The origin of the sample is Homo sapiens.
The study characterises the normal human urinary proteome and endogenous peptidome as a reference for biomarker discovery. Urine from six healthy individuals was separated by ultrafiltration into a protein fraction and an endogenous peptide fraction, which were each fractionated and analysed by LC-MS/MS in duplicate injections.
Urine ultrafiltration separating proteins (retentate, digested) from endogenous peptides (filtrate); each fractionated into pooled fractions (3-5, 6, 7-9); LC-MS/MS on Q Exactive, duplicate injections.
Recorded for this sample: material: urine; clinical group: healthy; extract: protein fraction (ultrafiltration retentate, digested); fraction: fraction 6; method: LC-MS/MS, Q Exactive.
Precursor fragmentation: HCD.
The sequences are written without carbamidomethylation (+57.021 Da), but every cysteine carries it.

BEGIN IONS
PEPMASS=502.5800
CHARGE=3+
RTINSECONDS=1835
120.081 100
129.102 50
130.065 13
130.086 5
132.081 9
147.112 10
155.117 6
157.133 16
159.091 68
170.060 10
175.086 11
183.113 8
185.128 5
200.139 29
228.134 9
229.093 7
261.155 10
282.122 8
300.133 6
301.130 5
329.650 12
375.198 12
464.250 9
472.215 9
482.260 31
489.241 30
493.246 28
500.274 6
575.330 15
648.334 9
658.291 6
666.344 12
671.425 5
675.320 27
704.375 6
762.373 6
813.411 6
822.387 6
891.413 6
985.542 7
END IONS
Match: EEKLPSFWNNNK (0.90)
Formula: C68H100N18O21
Source protein: Carboxypeptidase M (CPM, P14384)
Position in protein: 290-301
Observed mass: 1504.718 Da
Annotated peaks: 120.08 immonium F | 159.09 immonium W | 129.10 y1-H2O+ | 482.26 b4-H2O+ | 489.24 y4+ | 675.32 y5+ | 329.65 y5-NH3++ | 666.34 b6-H2O+ | 375.20 y3+ | 147.11 y1+ | 261.16 y2+ | 472.22 y4-NH3+ | 229.09 internal NN | 813.41 b7-H2O+ | 500.27 b4+ | 822.39 y6+ | 658.29 y5-NH3+ | 891.41 y7-H2O+ | 130.09 y1-NH3+ | 301.13 internal WN